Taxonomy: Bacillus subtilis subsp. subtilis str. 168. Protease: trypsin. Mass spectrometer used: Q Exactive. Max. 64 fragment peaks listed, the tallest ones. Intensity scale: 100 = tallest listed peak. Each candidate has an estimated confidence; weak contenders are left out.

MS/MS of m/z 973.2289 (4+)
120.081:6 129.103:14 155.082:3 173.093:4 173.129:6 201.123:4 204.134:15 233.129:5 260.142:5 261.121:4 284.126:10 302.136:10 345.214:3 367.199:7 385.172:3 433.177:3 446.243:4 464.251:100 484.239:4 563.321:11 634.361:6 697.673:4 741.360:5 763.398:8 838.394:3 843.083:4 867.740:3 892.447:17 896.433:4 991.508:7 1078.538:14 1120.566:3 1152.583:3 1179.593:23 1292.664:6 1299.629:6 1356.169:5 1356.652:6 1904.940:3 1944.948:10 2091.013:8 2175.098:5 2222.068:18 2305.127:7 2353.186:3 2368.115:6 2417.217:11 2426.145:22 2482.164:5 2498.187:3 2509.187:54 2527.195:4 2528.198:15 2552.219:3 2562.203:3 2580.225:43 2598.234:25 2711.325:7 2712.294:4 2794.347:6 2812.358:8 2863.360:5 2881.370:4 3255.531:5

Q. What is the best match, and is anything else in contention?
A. ATEMKPFLMKPNHHELGEMFGTAITSVEEAVPYGK - 0.99

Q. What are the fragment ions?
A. [(204.134, "y2 +GK"), (367.199, "y3 +Y"), (464.251, "y4 +P"), (563.321, "y5 +V"), (634.361, "y6 +A"), (763.398, "y7 +E"), (892.447, "y8 +E"), (991.508, "y9 +V"), (1078.538, "y10 +S"), (1179.593, "y11 +T"), (1292.664, "y12 +I"), (173.093, "b2 +AT"), (302.136, "b3 +E"), (433.177, "b4 +M"), (896.433, "b15^2"), (1904.940, "b16 +L"), (2091.013, "b18 +GE"), (697.673, "b18^3"), (2222.068, "b19 +M"), (741.360, "b19^3"), (2426.145, "b21 +FG"), (2527.195, "b22 +T"), (843.083, "b22^3"), (2598.234, "b23 +A"), (1299.629, "b23^2"), (2711.325, "b24 +I"), (1356.169, "b24^2"), (2812.358, "b25 +T"), (129.103, "y1-18"), (446.243, "y4-18"), (155.082, "b2-18"), (284.126, "b3-18"), (1944.948, "b17-17"), (2509.187, "b22-18"), (2580.225, "b23-18"), (2794.347, "b25-18"), (2881.370, "b26-18"), (260.142, "internal-MK"), (120.081, "Imm-F")]

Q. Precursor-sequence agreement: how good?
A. The calculated m/z comes out at 973.2295, for an error of -0.6 ppm.

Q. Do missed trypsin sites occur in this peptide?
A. The peptide contains none.